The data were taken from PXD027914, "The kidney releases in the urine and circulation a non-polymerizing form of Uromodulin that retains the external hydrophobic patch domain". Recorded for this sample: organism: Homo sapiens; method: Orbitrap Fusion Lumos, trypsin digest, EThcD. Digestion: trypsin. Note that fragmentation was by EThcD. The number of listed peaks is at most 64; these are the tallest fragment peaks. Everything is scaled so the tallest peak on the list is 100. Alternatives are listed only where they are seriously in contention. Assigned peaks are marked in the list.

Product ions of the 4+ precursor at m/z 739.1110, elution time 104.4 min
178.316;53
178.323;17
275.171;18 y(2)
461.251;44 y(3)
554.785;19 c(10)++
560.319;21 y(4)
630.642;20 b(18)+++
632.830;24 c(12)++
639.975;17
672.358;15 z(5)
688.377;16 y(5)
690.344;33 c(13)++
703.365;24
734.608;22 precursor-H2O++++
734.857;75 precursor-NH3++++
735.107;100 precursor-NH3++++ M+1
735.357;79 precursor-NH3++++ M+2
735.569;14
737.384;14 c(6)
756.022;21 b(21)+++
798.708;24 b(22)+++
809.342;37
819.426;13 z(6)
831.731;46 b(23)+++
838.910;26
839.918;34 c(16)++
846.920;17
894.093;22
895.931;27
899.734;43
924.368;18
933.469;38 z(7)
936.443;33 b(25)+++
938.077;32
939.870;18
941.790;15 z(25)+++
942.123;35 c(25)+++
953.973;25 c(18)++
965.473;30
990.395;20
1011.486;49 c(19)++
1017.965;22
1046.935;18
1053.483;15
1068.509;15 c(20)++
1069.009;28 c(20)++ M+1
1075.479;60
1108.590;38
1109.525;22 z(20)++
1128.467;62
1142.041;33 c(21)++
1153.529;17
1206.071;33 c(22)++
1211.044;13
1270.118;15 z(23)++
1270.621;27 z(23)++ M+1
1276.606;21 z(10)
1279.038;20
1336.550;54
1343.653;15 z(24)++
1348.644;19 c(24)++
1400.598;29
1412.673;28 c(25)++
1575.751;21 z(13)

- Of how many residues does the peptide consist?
  The peptide is 26 residues long.

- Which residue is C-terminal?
  Lysine, K.

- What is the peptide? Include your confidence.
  {"NHFHALAVNSGVDTPTDIDNFQVWQK": "secure"}

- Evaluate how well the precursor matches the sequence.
  The mass error is -0.2 ppm, as the calculated m/z is 739.1111.

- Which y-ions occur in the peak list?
  y2, y3, y4 and y5.

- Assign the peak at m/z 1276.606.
  That peak, m/z 1276.606, is z(10): the last 10 residues (DIDNFQVWQK), charge 1+.